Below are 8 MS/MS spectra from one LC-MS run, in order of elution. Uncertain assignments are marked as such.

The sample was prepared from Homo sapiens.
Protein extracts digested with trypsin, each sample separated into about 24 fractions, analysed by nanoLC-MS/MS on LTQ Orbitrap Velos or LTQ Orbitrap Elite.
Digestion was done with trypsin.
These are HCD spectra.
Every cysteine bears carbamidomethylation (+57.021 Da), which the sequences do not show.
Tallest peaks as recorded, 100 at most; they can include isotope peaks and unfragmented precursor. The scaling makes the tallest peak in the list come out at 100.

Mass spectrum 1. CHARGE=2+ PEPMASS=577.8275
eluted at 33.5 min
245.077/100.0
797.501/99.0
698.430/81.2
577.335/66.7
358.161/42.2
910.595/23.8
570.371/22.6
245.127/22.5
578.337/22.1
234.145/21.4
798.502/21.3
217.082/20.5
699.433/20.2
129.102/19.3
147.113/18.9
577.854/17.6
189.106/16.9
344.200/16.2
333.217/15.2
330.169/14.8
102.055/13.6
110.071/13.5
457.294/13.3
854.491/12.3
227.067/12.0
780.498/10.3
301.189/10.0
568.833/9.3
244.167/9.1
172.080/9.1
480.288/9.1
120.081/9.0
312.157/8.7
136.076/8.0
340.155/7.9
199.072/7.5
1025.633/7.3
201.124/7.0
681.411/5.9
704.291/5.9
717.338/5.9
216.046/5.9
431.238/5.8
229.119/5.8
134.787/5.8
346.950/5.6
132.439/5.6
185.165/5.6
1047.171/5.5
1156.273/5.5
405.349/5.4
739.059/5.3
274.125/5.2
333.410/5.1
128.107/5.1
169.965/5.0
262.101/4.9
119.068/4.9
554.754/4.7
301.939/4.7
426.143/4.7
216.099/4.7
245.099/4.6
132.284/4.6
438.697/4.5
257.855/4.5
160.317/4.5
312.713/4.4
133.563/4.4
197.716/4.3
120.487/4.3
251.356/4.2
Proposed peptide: [Acetyl]-SDIVQLRGPK [secure, 99%]
Modified residues: acetylation on the N-terminus
Assigned peaks: 102.06 -> a1, 129.10 -> y1-18, 147.11 -> y1, 201.12 -> internal DI-28, 217.08 -> a2, 227.07 -> b2-18, 229.12 -> internal DI, 244.17 -> y2, 245.08 -> b2, 301.19 -> y3, 330.17 -> a3, 340.16 -> b3-18, 358.16 -> b3, 457.29 -> y4, 568.83 -> prec-18^2, 570.37 -> y5, 681.41 -> y6-17, 698.43 -> y6, 699.43 -> y6+i, 797.50 -> y7, 798.50 -> y7+i, 910.60 -> y8

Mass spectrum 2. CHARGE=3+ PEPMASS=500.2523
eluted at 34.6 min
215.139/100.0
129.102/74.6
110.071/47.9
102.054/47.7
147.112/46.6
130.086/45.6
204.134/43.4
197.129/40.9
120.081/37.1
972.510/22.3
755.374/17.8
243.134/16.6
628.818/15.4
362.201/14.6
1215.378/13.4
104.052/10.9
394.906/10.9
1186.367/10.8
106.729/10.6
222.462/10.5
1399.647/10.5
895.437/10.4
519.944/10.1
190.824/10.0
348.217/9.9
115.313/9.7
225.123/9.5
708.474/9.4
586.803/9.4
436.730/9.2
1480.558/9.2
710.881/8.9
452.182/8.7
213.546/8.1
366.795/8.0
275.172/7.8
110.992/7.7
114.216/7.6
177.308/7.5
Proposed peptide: [Acetyl]-SLFHYRQYSAGK [probable, 90%]
Modified residues: acetylation on the N-terminus
Assigned peaks: 102.05 -> a1, 110.07 -> Imm-H, 120.08 -> Imm-F, 129.10 -> y1-18, 130.09 -> y1-17, 147.11 -> y1, 204.13 -> y2, 215.14 -> a2, 225.12 -> b2-18, 243.13 -> b2, 275.17 -> y3, 362.20 -> y4, 628.82 -> y10^2, 972.51 -> y8

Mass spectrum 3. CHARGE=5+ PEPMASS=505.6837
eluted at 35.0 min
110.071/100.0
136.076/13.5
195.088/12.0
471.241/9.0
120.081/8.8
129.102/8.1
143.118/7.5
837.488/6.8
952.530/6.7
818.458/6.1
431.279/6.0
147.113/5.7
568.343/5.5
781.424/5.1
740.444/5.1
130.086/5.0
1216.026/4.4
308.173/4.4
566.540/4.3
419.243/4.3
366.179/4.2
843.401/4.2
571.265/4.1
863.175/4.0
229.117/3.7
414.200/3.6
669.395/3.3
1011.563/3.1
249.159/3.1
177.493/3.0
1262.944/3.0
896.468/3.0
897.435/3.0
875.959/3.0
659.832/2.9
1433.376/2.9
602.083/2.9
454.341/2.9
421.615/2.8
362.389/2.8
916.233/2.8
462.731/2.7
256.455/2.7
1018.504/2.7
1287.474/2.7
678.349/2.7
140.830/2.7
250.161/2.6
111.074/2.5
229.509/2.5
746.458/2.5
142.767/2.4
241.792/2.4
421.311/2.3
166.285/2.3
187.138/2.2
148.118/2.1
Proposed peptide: HGLYLPTRVTAIHIDPATHRQK [probable, 90%]
Modified residues: none
Assigned peaks: 110.07 -> Imm-H, 111.07 -> Imm-H+i, 129.10 -> y1-18, 130.09 -> y1-17, 136.08 -> Imm-Y, 147.11 -> y1, 195.09 -> b2, 308.17 -> b3, 366.18 -> internal HID, 419.24 -> y7^2, 431.28 -> y3, 471.24 -> b4, 568.34 -> y4, 669.40 -> y5, 837.49 -> y7

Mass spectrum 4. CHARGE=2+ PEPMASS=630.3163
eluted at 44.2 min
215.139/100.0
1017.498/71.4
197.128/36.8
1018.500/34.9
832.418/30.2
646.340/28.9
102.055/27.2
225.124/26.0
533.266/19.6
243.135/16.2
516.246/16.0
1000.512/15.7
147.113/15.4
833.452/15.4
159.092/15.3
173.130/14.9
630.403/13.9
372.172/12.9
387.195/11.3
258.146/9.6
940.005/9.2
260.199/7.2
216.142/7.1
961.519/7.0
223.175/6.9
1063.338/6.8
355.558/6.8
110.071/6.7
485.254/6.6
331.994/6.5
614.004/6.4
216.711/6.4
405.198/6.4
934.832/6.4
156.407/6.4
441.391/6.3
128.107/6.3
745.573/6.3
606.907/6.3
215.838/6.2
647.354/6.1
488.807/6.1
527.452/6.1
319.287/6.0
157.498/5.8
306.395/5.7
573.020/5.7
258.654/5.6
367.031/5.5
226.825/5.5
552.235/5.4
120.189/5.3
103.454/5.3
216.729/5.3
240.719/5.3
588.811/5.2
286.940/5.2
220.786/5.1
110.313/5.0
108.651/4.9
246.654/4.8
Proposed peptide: [Acetyl]-SLGQWLQEEK [secure, 99%]
Modified residues: acetylation on the N-terminus
Assigned peaks: 102.06 -> a1, 147.11 -> y1, 159.09 -> Imm-W, 215.14 -> a2, 216.14 -> a2+i, 225.12 -> b2-18, 243.14 -> b2, 258.15 -> y2-18, 387.20 -> y3-18, 405.20 -> y3, 485.25 -> internal LGQW, 533.27 -> y4, 646.34 -> y5, 832.42 -> y6, 1017.50 -> y8, 1018.50 -> y8+i

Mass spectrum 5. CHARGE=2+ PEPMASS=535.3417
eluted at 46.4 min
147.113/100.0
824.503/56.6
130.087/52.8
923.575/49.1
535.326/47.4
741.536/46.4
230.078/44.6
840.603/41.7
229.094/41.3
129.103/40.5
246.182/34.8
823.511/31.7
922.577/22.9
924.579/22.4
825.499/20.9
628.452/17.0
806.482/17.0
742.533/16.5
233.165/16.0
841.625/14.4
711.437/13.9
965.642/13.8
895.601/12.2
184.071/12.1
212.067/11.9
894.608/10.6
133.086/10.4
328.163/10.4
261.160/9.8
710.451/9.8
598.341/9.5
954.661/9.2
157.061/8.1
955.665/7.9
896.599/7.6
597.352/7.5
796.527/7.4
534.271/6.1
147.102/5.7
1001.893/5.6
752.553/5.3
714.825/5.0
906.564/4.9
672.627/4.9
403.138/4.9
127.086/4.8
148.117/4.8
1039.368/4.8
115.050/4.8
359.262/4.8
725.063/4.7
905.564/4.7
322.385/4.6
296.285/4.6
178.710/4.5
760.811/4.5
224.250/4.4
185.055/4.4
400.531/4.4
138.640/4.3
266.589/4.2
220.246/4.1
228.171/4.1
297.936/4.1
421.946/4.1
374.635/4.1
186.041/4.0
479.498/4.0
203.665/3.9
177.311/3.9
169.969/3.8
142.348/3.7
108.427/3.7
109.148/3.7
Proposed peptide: NNVIRLLVK with an M+1 precursor [favoured, 70%] / NN[Deamidated]VIRLLVK [outside chance, 10%] / N[Deamidated]NVIRLLVK [outside chance, 10%]
Assigned peaks under the best match: 129.10 -> y1-18, 130.09 -> y1-17, 147.11 -> y1, 148.12 -> y1+i, 212.07 -> b2-17, 228.17 -> y2-18, 229.09 -> b2, 246.18 -> y2, 328.16 -> b3, 359.26 -> y3, 597.35 -> b5, 628.45 -> y5, 741.54 -> y6, 806.48 -> b7-17, 823.51 -> b7, 840.60 -> y7, 905.56 -> b8-17, 906.56 -> b8-17+i, 922.58 -> b8, 923.58 -> b8+i, 924.58 -> b8+2i

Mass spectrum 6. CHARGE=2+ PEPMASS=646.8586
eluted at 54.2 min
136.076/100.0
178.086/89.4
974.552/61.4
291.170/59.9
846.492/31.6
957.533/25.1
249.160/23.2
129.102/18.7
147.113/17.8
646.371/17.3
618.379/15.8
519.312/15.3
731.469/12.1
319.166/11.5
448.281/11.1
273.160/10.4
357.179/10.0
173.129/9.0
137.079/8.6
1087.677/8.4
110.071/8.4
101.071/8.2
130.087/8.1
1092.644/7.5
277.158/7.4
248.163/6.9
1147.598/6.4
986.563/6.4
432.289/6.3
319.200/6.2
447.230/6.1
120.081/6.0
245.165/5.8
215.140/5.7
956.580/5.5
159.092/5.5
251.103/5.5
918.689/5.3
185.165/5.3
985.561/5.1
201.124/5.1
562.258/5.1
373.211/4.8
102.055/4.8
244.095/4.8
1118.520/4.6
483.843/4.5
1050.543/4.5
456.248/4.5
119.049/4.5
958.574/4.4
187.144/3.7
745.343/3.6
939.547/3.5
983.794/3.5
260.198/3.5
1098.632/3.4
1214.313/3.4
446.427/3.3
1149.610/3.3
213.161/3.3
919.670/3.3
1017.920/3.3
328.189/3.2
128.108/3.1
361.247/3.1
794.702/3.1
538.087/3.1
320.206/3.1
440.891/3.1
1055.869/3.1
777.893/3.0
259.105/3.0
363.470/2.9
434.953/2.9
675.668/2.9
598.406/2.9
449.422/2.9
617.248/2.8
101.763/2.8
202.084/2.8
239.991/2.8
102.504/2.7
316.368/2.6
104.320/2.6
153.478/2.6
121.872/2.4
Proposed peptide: [Acetyl]-YIQDIVASTLK [secure, 99%]
Modified residues: acetylation on the N-terminus
Assigned peaks: 101.07 -> Imm-Q, 129.10 -> y1-18, 130.09 -> y1-17, 136.08 -> Imm-Y, 137.08 -> Imm-Y+i, 147.11 -> y1, 178.09 -> a1, 185.17 -> internal IV-28, 187.14 -> internal TL-28, 213.16 -> internal IV, 215.14 -> internal TL, 244.10 -> internal QD, 260.20 -> y2, 291.17 -> a2, 319.17 -> b2, 328.19 -> internal DIV, 357.18 -> internal IQD, 361.25 -> y3, 373.21 -> internal ASTL, 447.23 -> b3, 448.28 -> y4, 456.25 -> internal QDIV, 519.31 -> y5, 562.26 -> b4, 618.38 -> y6, 731.47 -> y7, 846.49 -> y8, 957.53 -> y9-17, 974.55 -> y9

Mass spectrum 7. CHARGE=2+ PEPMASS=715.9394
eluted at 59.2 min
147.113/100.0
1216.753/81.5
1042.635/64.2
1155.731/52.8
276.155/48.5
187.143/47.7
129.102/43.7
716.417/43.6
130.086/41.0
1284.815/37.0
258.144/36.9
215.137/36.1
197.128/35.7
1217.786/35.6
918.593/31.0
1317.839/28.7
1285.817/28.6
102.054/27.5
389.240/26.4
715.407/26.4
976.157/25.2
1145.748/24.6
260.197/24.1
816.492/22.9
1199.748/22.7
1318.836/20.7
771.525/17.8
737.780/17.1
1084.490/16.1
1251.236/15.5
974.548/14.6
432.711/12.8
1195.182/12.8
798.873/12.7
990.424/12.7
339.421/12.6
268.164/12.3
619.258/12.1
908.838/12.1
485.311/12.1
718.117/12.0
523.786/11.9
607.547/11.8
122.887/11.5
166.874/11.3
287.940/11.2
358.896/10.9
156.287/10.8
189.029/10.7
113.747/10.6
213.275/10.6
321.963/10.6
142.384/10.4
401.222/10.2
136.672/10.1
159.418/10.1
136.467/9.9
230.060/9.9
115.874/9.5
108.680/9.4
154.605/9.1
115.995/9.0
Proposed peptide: ITANLFRILLEK [probable, 90%]
Modified residues: none
Assigned peaks: 102.05 -> Imm-E, 129.10 -> y1-18, 130.09 -> y1-17, 147.11 -> y1, 187.14 -> a2, 197.13 -> b2-18, 215.14 -> b2, 258.14 -> y2-18, 268.16 -> b3-18, 276.16 -> y2, 389.24 -> y3, 771.53 -> y6, 918.59 -> y7, 1042.64 -> b9, 1155.73 -> b10, 1216.75 -> y10

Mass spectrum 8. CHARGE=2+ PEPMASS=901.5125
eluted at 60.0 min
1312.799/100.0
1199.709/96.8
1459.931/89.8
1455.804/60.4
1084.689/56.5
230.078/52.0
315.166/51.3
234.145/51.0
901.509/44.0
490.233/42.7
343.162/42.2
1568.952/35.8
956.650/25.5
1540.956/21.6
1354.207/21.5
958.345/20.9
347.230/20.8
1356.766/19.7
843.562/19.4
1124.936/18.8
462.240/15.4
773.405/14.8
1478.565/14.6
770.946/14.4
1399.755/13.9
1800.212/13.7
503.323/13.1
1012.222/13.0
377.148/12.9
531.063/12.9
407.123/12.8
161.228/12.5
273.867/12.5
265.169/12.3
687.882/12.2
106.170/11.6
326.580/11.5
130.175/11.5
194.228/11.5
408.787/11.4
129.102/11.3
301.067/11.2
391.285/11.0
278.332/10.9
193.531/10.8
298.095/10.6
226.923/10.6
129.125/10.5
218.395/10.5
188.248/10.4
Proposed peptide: GGDIFLDQLARLGVISK [secure, 99%]
Modified residues: none
Assigned peaks: 129.10 -> y1-18, 230.08 -> b3, 234.15 -> y2, 315.17 -> a4, 343.16 -> b4, 347.23 -> y3, 462.24 -> a5, 490.23 -> b5, 503.32 -> y5, 901.51 -> prec^2, 1084.69 -> y10, 1199.71 -> y11, 1312.80 -> y12, 1455.80 -> b14